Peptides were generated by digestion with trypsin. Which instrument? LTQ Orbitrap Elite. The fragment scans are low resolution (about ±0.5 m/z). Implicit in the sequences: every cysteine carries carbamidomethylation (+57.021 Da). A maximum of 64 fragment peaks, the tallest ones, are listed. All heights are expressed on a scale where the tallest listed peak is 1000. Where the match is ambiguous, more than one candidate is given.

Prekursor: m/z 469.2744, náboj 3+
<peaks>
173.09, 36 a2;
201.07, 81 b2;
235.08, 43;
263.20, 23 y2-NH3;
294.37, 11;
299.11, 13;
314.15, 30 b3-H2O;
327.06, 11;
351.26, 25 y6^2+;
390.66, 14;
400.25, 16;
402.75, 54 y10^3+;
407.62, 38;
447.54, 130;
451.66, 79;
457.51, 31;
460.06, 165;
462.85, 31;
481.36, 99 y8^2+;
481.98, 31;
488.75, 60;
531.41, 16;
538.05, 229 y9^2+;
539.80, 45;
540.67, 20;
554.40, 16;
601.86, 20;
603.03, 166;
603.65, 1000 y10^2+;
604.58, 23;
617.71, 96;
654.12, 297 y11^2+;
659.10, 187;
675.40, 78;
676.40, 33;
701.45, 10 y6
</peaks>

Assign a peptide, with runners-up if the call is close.
VTMLFLGLHNVR[Label:13C(6)] (prob. 0.99)